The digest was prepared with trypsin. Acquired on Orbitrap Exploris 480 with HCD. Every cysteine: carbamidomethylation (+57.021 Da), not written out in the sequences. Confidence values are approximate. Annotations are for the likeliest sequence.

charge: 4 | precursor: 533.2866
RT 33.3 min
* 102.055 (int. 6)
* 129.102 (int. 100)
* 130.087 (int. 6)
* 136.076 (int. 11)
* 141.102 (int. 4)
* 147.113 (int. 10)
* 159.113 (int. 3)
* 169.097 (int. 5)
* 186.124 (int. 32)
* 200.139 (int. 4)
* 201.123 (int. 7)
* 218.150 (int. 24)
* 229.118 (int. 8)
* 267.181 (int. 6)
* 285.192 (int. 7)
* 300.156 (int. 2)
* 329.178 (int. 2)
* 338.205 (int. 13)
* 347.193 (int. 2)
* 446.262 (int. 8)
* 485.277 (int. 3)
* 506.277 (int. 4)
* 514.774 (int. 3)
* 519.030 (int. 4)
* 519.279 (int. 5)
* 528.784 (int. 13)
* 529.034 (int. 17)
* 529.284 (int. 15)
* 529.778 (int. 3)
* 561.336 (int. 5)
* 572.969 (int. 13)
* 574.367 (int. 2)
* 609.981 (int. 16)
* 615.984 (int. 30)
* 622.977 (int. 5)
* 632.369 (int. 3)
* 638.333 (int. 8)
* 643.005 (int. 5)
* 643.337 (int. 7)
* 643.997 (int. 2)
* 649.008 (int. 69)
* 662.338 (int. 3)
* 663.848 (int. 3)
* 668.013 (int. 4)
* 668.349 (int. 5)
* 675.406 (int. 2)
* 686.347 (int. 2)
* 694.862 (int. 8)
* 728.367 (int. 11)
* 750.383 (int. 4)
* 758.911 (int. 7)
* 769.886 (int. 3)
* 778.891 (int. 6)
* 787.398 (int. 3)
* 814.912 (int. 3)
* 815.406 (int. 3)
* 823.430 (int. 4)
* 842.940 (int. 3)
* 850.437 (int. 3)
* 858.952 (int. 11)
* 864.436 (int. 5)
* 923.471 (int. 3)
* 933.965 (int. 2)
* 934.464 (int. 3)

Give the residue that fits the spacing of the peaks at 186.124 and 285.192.
Here the gap is 99.068, a match for valine (V) with its residue mass of 99.068.

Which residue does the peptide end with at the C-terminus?
Lysine, K.

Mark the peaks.
m/z 147.11: y(1) +K
m/z 218.15: y(2) +A
m/z 347.19: y(3) +E
m/z 446.26: y(4) +V
m/z 675.41: y(6) +TK
m/z 338.21: y(6)^2
m/z 694.86: y(12)^2
m/z 758.91: y(13)^2 +K
m/z 506.28: y(13)^3
m/z 823.43: y(14)^2 +E
m/z 858.95: y(15)^2 +A
m/z 572.97: y(15)^3
m/z 923.47: y(16)^2 +E
m/z 615.98: y(16)^3
m/z 649.01: y(17)^3 +V
m/z 519.03: y(18)^4 +K
m/z 186.12: b(2) +GK
m/z 285.19: b(3) +V
m/z 485.28: b(5) +EA
m/z 663.85: b(12)^2
m/z 728.37: b(13)^2 +E
m/z 778.89: b(14)^2 +T
m/z 842.94: b(15)^2 +K
m/z 638.33: b(17)^3 +VE
m/z 129.10: y(1)-H2O
m/z 130.09: y(1)-NH3
m/z 200.14: y(2)-H2O
m/z 201.12: y(2)-NH3
m/z 329.18: y(3)-H2O
m/z 686.35: y(12)-NH3^2
m/z 814.91: y(14)-NH3^2
m/z 850.44: y(15)-NH3^2
m/z 169.10: b(2)-NH3
m/z 267.18: b(3)-H2O
m/z 769.89: b(14)-H2O^2
m/z 528.78: prec-H2O^4
m/z 529.03: prec-NH3^4
m/z 229.12: internal-VE
m/z 300.16: internal-VEA
m/z 102.06: imm E
m/z 519.28: y(18)^4 M+1
m/z 529.28: prec-NH3^4 M+1

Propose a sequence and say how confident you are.
GKVEAEKARPMEETKVEAK
Reliability: firm